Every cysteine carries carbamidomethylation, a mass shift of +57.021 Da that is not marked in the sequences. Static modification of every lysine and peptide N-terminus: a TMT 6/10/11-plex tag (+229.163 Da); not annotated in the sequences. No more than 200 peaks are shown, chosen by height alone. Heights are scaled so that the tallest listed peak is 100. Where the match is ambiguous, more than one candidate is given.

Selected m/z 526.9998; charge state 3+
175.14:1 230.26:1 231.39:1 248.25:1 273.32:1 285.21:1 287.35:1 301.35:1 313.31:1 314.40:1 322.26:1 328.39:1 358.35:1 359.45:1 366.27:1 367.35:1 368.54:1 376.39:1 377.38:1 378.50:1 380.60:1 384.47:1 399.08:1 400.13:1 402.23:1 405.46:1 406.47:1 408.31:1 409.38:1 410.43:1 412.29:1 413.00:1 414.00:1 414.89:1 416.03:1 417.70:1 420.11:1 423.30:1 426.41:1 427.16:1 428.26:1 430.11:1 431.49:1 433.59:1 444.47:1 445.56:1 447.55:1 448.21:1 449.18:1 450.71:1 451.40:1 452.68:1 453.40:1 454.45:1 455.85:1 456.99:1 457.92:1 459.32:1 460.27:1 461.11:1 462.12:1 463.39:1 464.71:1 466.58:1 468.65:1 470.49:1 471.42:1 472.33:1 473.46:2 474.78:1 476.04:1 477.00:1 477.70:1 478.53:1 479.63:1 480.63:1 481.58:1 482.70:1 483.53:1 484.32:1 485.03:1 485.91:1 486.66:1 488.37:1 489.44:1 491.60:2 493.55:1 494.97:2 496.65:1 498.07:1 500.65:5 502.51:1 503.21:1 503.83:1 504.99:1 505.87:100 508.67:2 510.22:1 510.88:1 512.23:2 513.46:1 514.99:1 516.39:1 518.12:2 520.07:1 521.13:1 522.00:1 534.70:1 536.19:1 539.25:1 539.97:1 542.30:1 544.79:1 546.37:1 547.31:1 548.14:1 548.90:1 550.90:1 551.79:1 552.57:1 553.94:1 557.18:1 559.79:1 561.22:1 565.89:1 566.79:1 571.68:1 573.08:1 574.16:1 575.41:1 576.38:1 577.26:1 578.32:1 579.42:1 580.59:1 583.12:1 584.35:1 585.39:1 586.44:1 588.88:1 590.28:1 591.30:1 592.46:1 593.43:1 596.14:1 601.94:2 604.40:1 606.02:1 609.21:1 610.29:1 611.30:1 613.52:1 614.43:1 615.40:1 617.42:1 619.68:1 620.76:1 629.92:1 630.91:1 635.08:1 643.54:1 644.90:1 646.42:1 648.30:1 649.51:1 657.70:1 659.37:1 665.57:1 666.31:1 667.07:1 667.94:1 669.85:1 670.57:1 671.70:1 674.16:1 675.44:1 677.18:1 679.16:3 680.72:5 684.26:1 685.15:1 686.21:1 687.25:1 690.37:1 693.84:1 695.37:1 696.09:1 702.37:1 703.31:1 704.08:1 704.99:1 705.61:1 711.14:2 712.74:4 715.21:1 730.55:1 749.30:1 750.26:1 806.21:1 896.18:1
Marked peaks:
mz,ion
601.94,y7 2+
Candidate peptides:
1) M(ox)VATTKPK - 0.90
Modifications: oxidation on M1; Precursor error: -0.5 ppm; Share of listed intensity explained: 1%; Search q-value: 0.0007; Neutral mass: 1577.978 Da

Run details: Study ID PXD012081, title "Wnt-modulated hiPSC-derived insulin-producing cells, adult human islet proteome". organism=Homo sapiens. Experimental condition: run type: fraction series; material: hiPSC-derived pancreatic endocrine cells and adult pancreatic islets (mixed in TMT pool); extract: basic pH reversed-phase peptide fraction. Digestion was done with trypsin. Note that the data were acquired on Orbitrap Fusion with CID fragmentation. Fragment masses are of low resolution, good to about 0.5 m/z.